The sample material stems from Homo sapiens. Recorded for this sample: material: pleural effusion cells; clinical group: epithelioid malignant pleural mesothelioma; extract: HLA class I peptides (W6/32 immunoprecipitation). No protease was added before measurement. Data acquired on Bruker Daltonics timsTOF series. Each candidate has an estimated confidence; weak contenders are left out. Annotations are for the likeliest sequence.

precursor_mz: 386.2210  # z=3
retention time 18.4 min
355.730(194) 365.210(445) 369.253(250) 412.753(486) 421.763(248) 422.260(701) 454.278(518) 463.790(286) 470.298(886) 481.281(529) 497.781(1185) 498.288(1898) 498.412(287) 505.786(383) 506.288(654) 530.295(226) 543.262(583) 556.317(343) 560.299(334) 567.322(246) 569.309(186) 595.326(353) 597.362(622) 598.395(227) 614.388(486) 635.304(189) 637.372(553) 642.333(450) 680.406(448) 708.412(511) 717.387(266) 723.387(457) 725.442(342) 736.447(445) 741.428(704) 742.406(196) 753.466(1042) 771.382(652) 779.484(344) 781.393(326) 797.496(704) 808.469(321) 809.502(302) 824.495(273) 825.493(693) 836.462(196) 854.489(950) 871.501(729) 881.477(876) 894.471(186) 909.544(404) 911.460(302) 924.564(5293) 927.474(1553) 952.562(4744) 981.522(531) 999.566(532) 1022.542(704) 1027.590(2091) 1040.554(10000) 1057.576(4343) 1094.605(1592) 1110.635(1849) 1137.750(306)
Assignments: 1040.554: y8-17; 924.564: a8; 952.562: b8; 1057.576: y8; 498.288: b4; 927.474: y7-17; 753.466: b6; 470.298: a4; 771.382: y6-17; 597.362: b5; 543.262: y4-17; 481.281: b4-17; 412.753: b7(2+); 642.333: y5-17; 736.447: b6-17; 560.299: y4; 824.495: b7; 369.253: b3
First choice: VIREVRAQW
Chance of being right: 99%
PTMs: none
Formula: C52H85N17O13
Precursor mass error: -8.7 ppm
Intensity explained: 58%
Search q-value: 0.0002
Source protein: E3 ubiquitin-protein ligase RNF213 (RNF213, Q63HN8)
Protein positions: 3912-3920
Species: Homo sapiens
Order not fixed by the main ion series: I2-R3